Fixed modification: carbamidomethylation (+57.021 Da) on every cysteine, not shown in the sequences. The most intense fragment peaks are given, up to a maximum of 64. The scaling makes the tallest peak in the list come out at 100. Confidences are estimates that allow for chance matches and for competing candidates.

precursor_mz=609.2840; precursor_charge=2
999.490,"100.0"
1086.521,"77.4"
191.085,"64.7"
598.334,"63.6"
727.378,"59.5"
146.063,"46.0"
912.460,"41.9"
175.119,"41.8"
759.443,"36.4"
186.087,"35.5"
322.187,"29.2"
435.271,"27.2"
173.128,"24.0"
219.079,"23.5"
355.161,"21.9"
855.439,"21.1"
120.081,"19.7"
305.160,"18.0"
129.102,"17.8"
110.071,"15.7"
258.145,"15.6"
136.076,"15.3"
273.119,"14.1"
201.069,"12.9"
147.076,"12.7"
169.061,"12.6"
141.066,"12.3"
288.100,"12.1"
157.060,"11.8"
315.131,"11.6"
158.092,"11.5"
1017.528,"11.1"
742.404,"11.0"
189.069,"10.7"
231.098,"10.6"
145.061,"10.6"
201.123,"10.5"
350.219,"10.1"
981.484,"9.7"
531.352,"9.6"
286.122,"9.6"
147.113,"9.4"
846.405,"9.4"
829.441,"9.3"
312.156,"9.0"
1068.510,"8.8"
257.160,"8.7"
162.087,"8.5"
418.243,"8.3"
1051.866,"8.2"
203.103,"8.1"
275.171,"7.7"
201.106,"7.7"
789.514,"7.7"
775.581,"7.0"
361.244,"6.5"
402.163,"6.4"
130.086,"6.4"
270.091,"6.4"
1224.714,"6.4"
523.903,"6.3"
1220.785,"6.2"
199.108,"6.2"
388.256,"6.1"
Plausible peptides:
1. MSSGQEYLFR, near certain
Chemical formula: C53H80N14O17S
Monoisotopic mass: 1216.5547 Da
Intensity explained: 62%
Bond coverage: 9 of 9
Protein: 7-alpha-hydroxycholest-4-en-3-one 12-alpha-hydroxylase (CYP8B1, Q9UNU6)
Location: 368-377
Species: Homo sapiens
Residues the ladder does not order: none
Peak assignments: y1+ = 175.119, y2+ = 322.187, y3+ = 435.271, y4+ = 598.334, y5+ = 727.378, y6+ = 855.439, y7+ = 912.460, y8+ = 999.490, y9+ = 1086.521, b2+ = 219.079, y1-NH3+ = 158.092, y2-NH3+ = 305.160, y3-NH3+ = 418.243, y8-H2O+ = 981.484, y9-H2O+ = 1068.510, b2-H2O+ = 201.069, b3-H2O+ = 288.100, a2+ = 191.085, internal-SG = 145.061, internal-GQ = 186.087, internal-SGQ = 273.119, internal-GQE = 315.131, internal-SGQE = 402.163, F immonium = 120.081, Y immonium = 136.076

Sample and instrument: The biological material was derived from Homo sapiens. Sample conditions: clinical group: histologically normal; time: adult; material: liver; extract: basic reversed-phase peptide fractionation; method: basic reversed-phase fractionation, LTQ Orbitrap Elite; fraction: 06. The digesting enzyme was trypsin. Acquired with HCD fragmentation.